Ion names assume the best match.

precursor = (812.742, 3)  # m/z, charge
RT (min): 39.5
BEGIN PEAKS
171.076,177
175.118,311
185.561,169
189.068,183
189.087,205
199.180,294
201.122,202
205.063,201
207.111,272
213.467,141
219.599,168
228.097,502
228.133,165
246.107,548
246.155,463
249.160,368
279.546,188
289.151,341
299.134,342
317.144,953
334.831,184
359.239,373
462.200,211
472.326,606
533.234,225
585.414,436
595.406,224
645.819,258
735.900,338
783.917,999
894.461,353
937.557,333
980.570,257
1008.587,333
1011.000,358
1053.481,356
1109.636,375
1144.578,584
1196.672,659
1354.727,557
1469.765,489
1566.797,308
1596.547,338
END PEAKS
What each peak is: {"y1": 175.118, "y2": 246.155, "y3": 359.239, "y4": 472.326, "y5": 585.414, "y8": 937.557, "y9": 1008.587, "y10": 1109.636, "y11": 1196.672, "y13": 1354.727, "y14": 1469.765, "y15²⁺": 783.917, "y19²⁺": 1011.000, "b2": 189.087, "b3": 246.107, "b4": 317.144, "b2-H2O": 171.076, "b3-H2O": 228.097, "b4-H2O": 299.134, "a4": 289.151, "internal GAV": 228.133}
ID: STGAVSFYGPN(+0.98)GTSTASQHLLIAR, probability 98%
Modifications: deamidation on N11; Calculated mass: 2435.2081 Da; Matched intensity: 62%; Backbone bonds with an ion: 16 of 23; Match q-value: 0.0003; Precursor neutral mass: 2435.204 Da; Stretches of unproven order: S1-T2, S6-G9, G12-T13, S17-H19

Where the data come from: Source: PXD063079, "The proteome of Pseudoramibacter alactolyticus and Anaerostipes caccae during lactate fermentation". Species in the dataset: Anaerostipes caccae and Pseudoramibacter alactolyticus. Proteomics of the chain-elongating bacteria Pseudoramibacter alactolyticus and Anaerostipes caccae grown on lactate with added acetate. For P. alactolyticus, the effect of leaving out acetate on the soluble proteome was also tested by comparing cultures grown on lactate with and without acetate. Recorded for this sample: material: cells; time: mid-exponential phase. Digestion: trypsin. Acquisition: HCD on Q Exactive.